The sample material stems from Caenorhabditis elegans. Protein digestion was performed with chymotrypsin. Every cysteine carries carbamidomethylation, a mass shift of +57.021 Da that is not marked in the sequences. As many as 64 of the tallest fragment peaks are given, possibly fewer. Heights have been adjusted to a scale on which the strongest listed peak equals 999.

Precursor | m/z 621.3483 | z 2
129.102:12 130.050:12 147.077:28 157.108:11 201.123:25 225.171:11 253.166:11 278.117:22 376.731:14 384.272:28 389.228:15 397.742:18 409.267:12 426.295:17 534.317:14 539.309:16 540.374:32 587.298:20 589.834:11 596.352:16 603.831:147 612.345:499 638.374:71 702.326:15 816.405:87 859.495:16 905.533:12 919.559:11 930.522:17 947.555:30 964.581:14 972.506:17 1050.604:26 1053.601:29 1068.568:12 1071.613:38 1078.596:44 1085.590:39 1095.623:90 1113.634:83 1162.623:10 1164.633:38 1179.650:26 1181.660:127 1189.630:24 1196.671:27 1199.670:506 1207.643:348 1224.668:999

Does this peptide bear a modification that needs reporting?
No, there is none to report.

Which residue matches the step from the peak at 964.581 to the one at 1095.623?
The interval measures 131.042 and matches methionine (M), residue mass 131.040.

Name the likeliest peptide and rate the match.
- RLRPDRVAMQ [firm, 99%]

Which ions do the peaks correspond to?
147.077 y1
278.117 y2
816.405 y7
972.506 y8
1085.590 y9
426.295 b3
638.374 b5
397.742 b6++
964.581 b8
1095.623 b9
130.050 y1-NH3
587.298 y5-NH3
702.326 y6-NH3
1068.568 y9-NH3
253.166 b2-NH3
409.267 b3-NH3
389.228 b6-NH3++
947.555 b8-NH3
1078.596 b9-NH3
539.309 b9-H2O++
612.345 p-H2O++

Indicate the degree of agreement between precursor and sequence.
Computed m/z 621.3484, giving -0.2 ppm error.